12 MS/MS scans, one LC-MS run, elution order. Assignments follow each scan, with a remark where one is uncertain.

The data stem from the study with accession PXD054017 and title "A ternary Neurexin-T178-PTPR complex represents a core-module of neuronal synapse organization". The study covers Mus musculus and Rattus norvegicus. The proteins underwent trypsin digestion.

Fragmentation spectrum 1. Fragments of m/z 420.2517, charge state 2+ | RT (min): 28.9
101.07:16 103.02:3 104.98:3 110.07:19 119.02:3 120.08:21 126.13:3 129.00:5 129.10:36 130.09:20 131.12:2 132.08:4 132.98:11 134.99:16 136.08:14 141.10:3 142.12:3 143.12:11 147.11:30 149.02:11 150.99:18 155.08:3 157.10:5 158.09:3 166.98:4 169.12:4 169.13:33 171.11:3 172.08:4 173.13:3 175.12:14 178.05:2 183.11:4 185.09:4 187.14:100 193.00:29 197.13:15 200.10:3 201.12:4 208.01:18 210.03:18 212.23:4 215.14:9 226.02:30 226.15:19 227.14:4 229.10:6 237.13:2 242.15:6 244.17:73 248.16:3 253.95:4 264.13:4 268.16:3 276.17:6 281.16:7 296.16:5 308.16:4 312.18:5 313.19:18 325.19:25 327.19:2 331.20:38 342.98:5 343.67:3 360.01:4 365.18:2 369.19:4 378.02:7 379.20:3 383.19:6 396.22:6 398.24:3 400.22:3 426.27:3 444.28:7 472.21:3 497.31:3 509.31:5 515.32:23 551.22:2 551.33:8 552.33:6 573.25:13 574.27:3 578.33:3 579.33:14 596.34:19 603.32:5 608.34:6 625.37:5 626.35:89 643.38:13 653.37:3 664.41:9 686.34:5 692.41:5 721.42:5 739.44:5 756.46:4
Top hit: T[-18.0106]LQAISPK
P(correct): 90%
Precursor neutral mass: 838.489 Da
Stretches of unproven order: none
Assignments: y(1) +K = 147.11, y(2) +P = 244.17, y(3) +S = 331.20, y(4) +I = 444.28, y(5) +A = 515.32, y(6) +Q = 643.38, y(7) +L = 756.46, b(2) +T[-18.0106]L = 197.13, b(3) +Q = 325.19, b(4) +A = 396.22, b(5) +I = 509.31, b(6) +S = 596.34, y(1)-H2O = 129.10, y(1)-NH3 = 130.09, y(2)-H2O = 226.15, y(2)-NH3 = 227.14, y(3)-H2O = 313.19, y(4)-H2O = 426.27, y(5)-H2O = 497.31, y(6)-H2O = 625.37, y(6)-NH3 = 626.35, y(7)-NH3 = 739.44, b(3)-NH3 = 308.16, b(4)-NH3 = 379.20, b(6)-H2O = 578.33, a(2) = 169.13, internal SP-CO = 157.10, internal IS-CO = 173.13, internal IS-H2O = 183.11, internal SP = 185.09, internal QA = 200.10, internal IS = 201.12, internal LQ = 242.15, Q immonium = 101.07

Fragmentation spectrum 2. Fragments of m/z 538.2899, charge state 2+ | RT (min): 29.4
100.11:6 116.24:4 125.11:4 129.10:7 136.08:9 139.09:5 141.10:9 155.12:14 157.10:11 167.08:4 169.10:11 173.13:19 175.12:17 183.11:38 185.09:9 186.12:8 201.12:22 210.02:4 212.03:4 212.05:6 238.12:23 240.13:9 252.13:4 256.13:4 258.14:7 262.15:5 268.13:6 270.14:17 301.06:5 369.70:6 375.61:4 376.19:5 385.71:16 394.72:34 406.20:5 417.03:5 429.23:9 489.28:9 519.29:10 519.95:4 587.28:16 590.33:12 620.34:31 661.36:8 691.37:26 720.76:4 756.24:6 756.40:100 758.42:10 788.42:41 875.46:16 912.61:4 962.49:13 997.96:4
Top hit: LSSPTTLNSR
P(correct): 75%
Precursor neutral mass: 1074.565 Da
Assignments: y(1) +R = 175.12, y(2) +S = 262.15, y(3) +N = 376.19, y(4) +L = 489.28, y(5) +T = 590.33, y(6) +T = 691.37, y(7) +P = 788.42, y(7)^2 = 394.72, y(8) +S = 875.46, y(9) +S = 962.49, b(2) +LS = 201.12, y(7)-H2O^2 = 385.71, y(8)-H2O^2 = 429.23, b(2)-H2O = 183.11, b(3)-H2O = 270.14, a(2) = 173.13, internal SP-CO = 157.10, internal SP-H2O = 167.08, internal SP = 185.09

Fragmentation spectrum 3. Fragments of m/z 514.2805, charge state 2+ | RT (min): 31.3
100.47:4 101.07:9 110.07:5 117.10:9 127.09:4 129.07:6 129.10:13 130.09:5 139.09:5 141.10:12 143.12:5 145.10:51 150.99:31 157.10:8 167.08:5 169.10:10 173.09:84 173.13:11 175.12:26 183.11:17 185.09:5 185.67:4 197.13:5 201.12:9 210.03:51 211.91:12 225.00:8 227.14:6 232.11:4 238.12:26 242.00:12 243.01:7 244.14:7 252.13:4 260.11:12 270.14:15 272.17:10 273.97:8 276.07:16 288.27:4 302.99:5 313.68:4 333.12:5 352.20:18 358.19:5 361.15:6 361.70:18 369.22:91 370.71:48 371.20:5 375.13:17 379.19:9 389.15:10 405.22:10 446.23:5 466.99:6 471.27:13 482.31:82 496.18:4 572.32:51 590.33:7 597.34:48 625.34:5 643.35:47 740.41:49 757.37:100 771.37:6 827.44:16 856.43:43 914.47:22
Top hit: LSSPATLNS[-18.0106]R
P(correct): 90%
Precursor neutral mass: 1026.546 Da
Stretches of unproven order: none
Assignments: y(1) +R = 175.12, y(2) +S[-18.0106] = 244.14, y(3) +N = 358.19, y(4) +L = 471.27, y(5) +T = 572.32, y(6) +A = 643.35, y(7) +P = 740.41, y(7)^2 = 370.71, y(8) +S = 827.44, y(9) +S = 914.47, b(2) +LS = 201.12, y(6)-H2O = 625.34, y(7)-H2O^2 = 361.70, y(8)-H2O^2 = 405.22, b(2)-H2O = 183.11, b(3)-H2O = 270.14, a(2) = 173.13

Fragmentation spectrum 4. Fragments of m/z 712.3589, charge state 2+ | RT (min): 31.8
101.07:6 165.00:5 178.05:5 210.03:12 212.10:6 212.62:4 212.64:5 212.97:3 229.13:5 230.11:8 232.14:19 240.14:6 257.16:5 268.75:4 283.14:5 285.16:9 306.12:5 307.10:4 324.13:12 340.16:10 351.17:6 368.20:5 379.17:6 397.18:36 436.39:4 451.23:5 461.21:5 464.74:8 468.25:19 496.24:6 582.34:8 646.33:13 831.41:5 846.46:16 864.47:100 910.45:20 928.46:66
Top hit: T[-18.0106]QQGVPGQPM[+15.9949]NLR
P(correct): 75%
Precursor neutral mass: 1422.703 Da
Assignments: y(5) = 646.33, y(7) +GQ = 831.41, y(8) +P = 928.46, y(8)^2 = 464.74, b(2) +T[-18.0106]Q = 212.10, b(3) +Q = 340.16, b(4) +G = 397.18, b(5) +V = 496.24, y(5)-CH4SO = 582.34, y(8)-CH4SO = 864.47, b(4)-H2O = 379.17, a(5) = 468.25, internal PGQ = 283.14, internal QGV = 285.16, Q immonium = 101.07

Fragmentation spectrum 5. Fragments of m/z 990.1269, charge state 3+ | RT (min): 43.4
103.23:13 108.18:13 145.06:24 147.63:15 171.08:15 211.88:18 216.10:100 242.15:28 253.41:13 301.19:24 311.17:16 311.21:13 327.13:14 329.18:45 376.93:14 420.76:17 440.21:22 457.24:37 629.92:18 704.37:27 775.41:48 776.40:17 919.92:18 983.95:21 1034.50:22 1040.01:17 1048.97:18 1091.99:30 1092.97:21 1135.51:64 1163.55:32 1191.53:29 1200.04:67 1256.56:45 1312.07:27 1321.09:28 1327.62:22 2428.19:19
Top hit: SGALQIESSEETD[-18.0106]QGKYEC[+57.0215]VATNSAGVR
P(correct): 15%
Competing matches: SGALQIESSEET[-18.0106]DQGKYEC[+57.0215]VATNSAGVR (10%); SGALQIESSEE[-18.0106]TDQGKYEC[+57.0215]VATNSAGVR (10%)
Precursor neutral mass: 2967.359 Da
Assignments, taking the likeliest candidate: y(7) = 704.37, y(8) +A = 775.41, y(10) +C[+57.0215]V = 1034.50, y(11) +E = 1163.55, y(18)^2 = 983.95, y(20)^2 +SE = 1091.99, y(21)^2 +S = 1135.51, y(22)^2 +E = 1200.04, y(23)^2 +I = 1256.56, b(2) +SG = 145.06, b(3) +A = 216.10, b(4) +L = 329.18, b(5) +Q = 457.24, y(24)-NH3^2 = 1312.07, b(4)-H2O = 311.17, b(5)-NH3 = 440.21, a(4) = 301.19, internal LQ = 242.15, internal TD[-18.0106]Q = 327.13

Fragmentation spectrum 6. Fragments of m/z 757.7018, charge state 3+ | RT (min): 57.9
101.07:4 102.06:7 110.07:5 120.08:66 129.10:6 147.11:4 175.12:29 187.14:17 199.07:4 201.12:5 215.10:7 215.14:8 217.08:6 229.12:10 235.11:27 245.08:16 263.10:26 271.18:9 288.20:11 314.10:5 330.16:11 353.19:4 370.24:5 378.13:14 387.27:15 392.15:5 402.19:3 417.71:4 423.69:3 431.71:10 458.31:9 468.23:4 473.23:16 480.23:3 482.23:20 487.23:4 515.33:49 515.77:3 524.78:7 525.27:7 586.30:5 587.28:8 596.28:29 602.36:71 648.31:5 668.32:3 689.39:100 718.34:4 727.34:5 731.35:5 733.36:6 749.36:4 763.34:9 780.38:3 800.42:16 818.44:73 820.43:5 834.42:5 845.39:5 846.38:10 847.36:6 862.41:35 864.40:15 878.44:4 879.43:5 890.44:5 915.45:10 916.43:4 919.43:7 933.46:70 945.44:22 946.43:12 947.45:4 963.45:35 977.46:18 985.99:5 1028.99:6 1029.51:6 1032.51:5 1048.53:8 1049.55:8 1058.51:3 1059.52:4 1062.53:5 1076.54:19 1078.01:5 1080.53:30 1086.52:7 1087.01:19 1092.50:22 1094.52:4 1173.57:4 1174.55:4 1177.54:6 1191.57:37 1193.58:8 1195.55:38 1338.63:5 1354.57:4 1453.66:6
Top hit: VN[+0.9840]SQRFETIDFDESSGAVLR
P(correct): 95%
Precursor neutral mass: 2270.084 Da
Stretches of unproven order: S3-R5
Assignments: y(1) +R = 175.12, y(2) +L = 288.20, y(3) +V = 387.27, y(4) +A = 458.31, y(5) +G = 515.33, y(6) +S = 602.36, y(7) +S = 689.39, y(8) +E = 818.44, y(9) +D = 933.46, y(10) +F = 1080.53, y(11) +D = 1195.55, y(18)^2 = 1028.99, y(19)^2 +N[+0.9840] = 1086.52, b(2) +VN[+0.9840] = 215.10, b(5) +SQR = 586.30, b(6) +F = 733.36, b(7) +E = 862.41, b(7)^2 = 431.71, b(8) +T = 963.45, b(8)^2 = 482.23, b(9) +I = 1076.54, b(10) +D = 1191.57, b(10)^2 = 596.28, b(11) +F = 1338.63, b(12) +D = 1453.66, b(12)^2 = 727.34, y(2)-NH3 = 271.18, y(3)-NH3 = 370.24, y(8)-H2O = 800.42, y(9)-H2O = 915.45, y(9)-NH3 = 916.43, y(10)-H2O = 1062.53, y(11)-H2O = 1177.54, y(19)-NH3^2 = 1078.01, b(7)-NH3 = 845.39, b(8)-H2O = 945.44, b(8)-NH3 = 946.43, b(8)-H2O^2 = 473.23, b(9)-H2O = 1058.51, b(9)-NH3 = 1059.52, b(10)-H2O = 1173.57, b(10)-NH3 = 1174.55, b(10)-H2O^2 = 587.28, internal TI-CO = 187.14, internal ES-H2O = 199.07, internal ID-CO = 201.12, internal TI = 215.14, internal ES = 217.08, internal ID = 229.12, internal DF-CO = 235.11, internal DE = 245.08, internal DF = 263.10, internal TID = 330.16, internal DFD = 378.13, internal FDE = 392.15, Q immonium = 101.07, E immonium = 102.06, F immonium = 120.08, y(19)^2 iso1 = 1087.01

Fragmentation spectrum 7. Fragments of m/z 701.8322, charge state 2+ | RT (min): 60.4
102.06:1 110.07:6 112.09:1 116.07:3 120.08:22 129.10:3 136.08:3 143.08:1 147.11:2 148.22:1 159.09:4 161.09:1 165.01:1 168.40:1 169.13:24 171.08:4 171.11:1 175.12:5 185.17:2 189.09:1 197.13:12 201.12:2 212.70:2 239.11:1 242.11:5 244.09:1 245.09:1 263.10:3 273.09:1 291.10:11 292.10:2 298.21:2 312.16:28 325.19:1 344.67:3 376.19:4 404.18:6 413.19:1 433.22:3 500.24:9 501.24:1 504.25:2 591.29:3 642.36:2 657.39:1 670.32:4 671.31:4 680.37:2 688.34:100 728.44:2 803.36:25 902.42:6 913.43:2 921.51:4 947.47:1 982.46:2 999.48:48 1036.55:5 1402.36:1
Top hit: [+27.9949]-DFLPVDPSASNGR
P(correct): 85%
Precursor neutral mass: 1401.650 Da
Stretches of unproven order: D1-F2, S10-G12
Assignments: y(1) +R = 175.12, y(4) +SNG = 433.22, y(5) +A = 504.25, y(6) +S = 591.29, y(7) +P = 688.34, y(7)^2 = 344.67, y(8) +D = 803.36, y(10) +PV = 999.48, y(10)^2 = 500.24, b(2) +[+27.9949]-DF = 291.10, b(3) +L = 404.18, b(4) +P = 501.24, y(7)-H2O = 670.32, y(7)-NH3 = 671.31, y(10)-NH3 = 982.46, b(2)-H2O = 273.09, a(2) = 263.10, a(3) = 376.19, internal PV-CO = 169.13, internal PV = 197.13, internal PVD = 312.16, R-NH3 immonium = 112.09, F immonium = 120.08

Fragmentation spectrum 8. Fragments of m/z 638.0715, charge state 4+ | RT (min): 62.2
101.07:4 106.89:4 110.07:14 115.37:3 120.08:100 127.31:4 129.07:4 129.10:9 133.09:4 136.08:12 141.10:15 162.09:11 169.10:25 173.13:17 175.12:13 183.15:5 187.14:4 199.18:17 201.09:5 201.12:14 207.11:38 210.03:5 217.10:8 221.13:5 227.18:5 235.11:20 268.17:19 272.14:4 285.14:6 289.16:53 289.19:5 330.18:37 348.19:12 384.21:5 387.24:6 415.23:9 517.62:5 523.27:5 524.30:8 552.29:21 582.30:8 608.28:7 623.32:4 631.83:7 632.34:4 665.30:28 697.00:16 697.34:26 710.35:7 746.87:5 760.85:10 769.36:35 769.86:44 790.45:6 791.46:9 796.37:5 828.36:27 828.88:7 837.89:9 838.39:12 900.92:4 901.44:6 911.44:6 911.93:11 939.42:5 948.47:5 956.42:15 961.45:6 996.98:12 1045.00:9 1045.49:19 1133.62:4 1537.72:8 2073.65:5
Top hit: FSILPAVFHPGNQK[+57.0215]QYGGFDNR
P(correct): 70%
Precursor neutral mass: 2548.257 Da
Assignments: y(1) +R = 175.12, y(2) +N = 289.16, y(5) +GFD = 608.28, y(6) +G = 665.30, y(7) +Y = 828.36, y(8) +Q = 956.42, y(13) = 1537.72, y(13)^2 = 769.36, y(14)^2 +H = 837.89, y(18)^2 = 1045.00, y(18)^3 = 697.00, b(2) +FS = 235.11, b(3) +I = 348.19, y(2)-NH3 = 272.14, y(13)-NH3^2 = 760.85, y(14)-H2O^2 = 828.88, b(2)-H2O = 217.10, b(3)-H2O = 330.18, a(2) = 207.11, internal PA-CO = 141.10, internal PA = 169.10, internal SI-CO = 173.13, internal IL-CO = 199.18, internal SI = 201.12, internal IL = 227.18, internal PAV = 268.17, internal FH = 285.14, internal PAVF = 415.23, internal PAVFH = 552.29, internal PGNQK[+57.0215] = 582.30, internal PGNQK[+57.0215]Q = 710.35, Q immonium = 101.07, H immonium = 110.07, F immonium = 120.08, Y immonium = 136.08, y(18)^3 iso1 = 697.34, y(13)^2 iso1 = 769.86, y(14)^2 iso1 = 838.39, y(18)^2 iso1 = 1045.49

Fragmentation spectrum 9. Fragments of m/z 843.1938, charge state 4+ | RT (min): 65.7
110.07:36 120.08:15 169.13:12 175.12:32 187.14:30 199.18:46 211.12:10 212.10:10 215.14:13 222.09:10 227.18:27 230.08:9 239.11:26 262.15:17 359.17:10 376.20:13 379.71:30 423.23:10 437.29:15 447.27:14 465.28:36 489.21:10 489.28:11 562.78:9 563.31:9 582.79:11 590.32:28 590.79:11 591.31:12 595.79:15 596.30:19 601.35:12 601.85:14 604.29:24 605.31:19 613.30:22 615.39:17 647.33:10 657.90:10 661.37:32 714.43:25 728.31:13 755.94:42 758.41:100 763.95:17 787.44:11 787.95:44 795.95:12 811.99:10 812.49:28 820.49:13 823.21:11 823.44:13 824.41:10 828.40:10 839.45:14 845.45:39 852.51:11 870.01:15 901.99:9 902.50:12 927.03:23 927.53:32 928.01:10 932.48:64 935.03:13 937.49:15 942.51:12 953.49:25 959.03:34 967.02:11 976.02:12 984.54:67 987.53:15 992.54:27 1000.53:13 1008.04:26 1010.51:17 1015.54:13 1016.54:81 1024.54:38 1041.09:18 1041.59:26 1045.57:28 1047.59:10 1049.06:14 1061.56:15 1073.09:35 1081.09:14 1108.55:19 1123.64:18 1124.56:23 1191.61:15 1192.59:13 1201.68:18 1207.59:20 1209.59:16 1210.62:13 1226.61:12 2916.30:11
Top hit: IITHPNFNGNTLDNDIMLIKLFSPATLNSR
P(correct): 75%
Precursor neutral mass: 3368.746 Da
Assignments: y(1) +R = 175.12, y(2) +S = 262.15, y(3) +N = 376.20, y(4) +L = 489.28, y(5) +T = 590.32, y(6) +A = 661.37, y(7) +P = 758.41, y(7)^2 = 379.71, y(8) +S = 845.45, y(8)^2 = 423.23, y(9) +F = 992.54, y(14)^2 = 795.95, y(15)^2 +I = 852.51, y(17)^2 +ND = 967.02, y(18)^2 +D = 1024.54, y(19)^2 +L = 1081.09, b(2) +II = 227.18, b(4) +TH = 465.28, b(7) +PNF = 823.44, b(8) +N = 937.49, b(10) +GN = 1108.55, b(11) +T = 1209.59, b(11)^2 = 605.31, y(3)-NH3 = 359.17, y(14)-NH3^2 = 787.44, y(18)-H2O^2 = 1015.54, b(4)-H2O = 447.27, b(11)-H2O = 1191.61, b(11)-NH3 = 1192.59, b(11)-H2O^2 = 596.30, b(20)-NH3^2 = 1124.56, a(2) = 199.18, a(4) = 437.29, H immonium = 110.07, F immonium = 120.08

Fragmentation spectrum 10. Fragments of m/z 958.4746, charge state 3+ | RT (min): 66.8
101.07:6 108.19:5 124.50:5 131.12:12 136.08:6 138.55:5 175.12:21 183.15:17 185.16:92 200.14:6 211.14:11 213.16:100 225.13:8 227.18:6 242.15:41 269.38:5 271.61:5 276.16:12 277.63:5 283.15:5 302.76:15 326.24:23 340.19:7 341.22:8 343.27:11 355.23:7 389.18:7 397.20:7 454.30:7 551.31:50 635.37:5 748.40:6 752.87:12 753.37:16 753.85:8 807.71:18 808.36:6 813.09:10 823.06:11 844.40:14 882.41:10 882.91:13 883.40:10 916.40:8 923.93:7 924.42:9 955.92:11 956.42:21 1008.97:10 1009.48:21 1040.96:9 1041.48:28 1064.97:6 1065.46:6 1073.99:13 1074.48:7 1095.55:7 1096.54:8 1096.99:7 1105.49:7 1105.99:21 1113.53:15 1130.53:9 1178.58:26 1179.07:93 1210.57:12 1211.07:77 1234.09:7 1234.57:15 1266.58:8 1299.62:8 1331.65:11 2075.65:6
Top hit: VILQPLEGIM[+15.9949]GSDYIN[+0.9840]ANYVDGYRR
P(correct): 70%
Competing matches: VILQPLEGIM[+15.9949]GSDYINAN[+0.9840]YVDGYRR (15%)
Precursor neutral mass: 2872.402 Da
Assignments, taking the likeliest candidate: y(1) +R = 175.12, y(4) +GYR = 551.31, y(4)^2 = 276.16, y(9) = 1113.53, y(12)^2 +YIN[+0.9840] = 752.87, y(15)^2 +GSD = 882.41, y(16)^2 +M[+15.9949] = 955.92, y(18)^2 +GI = 1040.96, y(19)^2 +E = 1105.49, y(21)^2 +PL = 1210.57, b(2) +VI = 213.16, b(3) +L = 326.24, b(4) +Q = 454.30, y(9)-H2O = 1095.55, y(19)-NH3^2 = 1096.99, a(2) = 185.16, internal PLE = 340.19, internal ILQ = 355.23, Q immonium = 101.07, Y immonium = 136.08, y(12)^2 iso1 = 753.37, y(15)^2 iso1 = 882.91, y(16)^2 iso1 = 956.42

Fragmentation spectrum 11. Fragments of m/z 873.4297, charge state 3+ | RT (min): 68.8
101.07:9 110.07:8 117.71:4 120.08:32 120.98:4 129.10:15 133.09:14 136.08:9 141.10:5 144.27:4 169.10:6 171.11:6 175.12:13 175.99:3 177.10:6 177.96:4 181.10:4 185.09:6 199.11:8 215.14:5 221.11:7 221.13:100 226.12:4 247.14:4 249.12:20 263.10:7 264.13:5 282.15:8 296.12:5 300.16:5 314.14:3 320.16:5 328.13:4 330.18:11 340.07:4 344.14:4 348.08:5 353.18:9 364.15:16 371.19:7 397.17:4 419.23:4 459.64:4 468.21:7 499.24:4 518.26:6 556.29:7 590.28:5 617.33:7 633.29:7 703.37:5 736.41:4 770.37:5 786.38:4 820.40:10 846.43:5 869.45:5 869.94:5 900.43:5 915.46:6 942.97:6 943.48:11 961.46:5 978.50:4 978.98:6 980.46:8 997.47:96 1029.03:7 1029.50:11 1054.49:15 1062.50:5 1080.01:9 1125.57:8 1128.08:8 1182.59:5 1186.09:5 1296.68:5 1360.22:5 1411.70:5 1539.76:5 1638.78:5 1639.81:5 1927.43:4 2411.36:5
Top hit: TFDPTTAFVVEDLK[+57.0215]PNTEYAFR
P(correct): 55%
Competing matches: TFDPTTAFVVED[+57.0215]LKPNTEYAFR (10%); TFDPTTAFVVE[+57.0215]DLKPNTEYAFR (10%)
Precursor neutral mass: 2617.267 Da
Assignments, taking the likeliest candidate: y(1) +R = 175.12, y(4) +YAF = 556.29, y(6) +TE = 786.38, y(7) +N = 900.43, y(8) +P = 997.47, y(8)^2 = 499.24, y(9) +K[+57.0215] = 1182.59, y(12) +EDL = 1539.76, y(12)^2 = 770.37, y(13) +V = 1638.78, y(14)^2 +V = 869.45, y(15)^2 +F = 942.97, y(16)^2 +A = 978.50, y(17)^2 +T = 1029.03, y(19)^2 +PT = 1128.08, b(2) +TF = 249.12, b(3) +D = 364.15, b(9) = 980.46, a(2) = 221.13, internal PT-CO = 171.11, internal PT-H2O = 181.10, internal PT = 199.11, internal FV = 247.14, internal FD = 263.10, internal PTT-H2O = 282.15, internal PTT = 300.16, internal TAF = 320.16, internal VED = 344.14, internal PTTA = 371.19, internal TAFV = 419.23, internal PTTAF = 518.26, internal PTTAFV = 617.33, F immonium = 120.08, Y immonium = 136.08, y(15)^2 iso1 = 943.48

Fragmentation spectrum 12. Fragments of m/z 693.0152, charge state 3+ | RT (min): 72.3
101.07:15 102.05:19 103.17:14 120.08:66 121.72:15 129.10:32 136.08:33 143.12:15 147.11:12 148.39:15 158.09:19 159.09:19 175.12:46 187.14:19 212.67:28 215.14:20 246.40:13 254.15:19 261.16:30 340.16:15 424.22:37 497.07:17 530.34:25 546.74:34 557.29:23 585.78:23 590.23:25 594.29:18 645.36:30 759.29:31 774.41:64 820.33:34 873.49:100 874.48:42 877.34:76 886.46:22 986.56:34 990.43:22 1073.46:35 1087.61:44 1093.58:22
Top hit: MTD[-18.0106]IM[+15.9949]TEGITIVEDINKR
P(correct): 45%
Competing matches: MT[-18.0106]DIM[+15.9949]TEGITIVEDINKR (30%); M[+15.9949]T[-18.0106]DIMTEGITIVEDINKR (5%)
Precursor neutral mass: 2076.024 Da
Assignments, taking the likeliest candidate: y(1) +R = 175.12, y(4) +INK = 530.34, y(5) +D = 645.36, y(6) +E = 774.41, y(7) +V = 873.49, y(8) +I = 986.56, y(9) +T = 1087.61, y(15)^2 = 874.48, b(5) = 590.23, b(7) +TE = 820.33, b(8) +G = 877.34, b(9) +I = 990.43, y(1)-NH3 = 158.09, b(10)-H2O = 1073.46, internal IT-CO = 187.14, internal IT = 215.14, E immonium = 102.05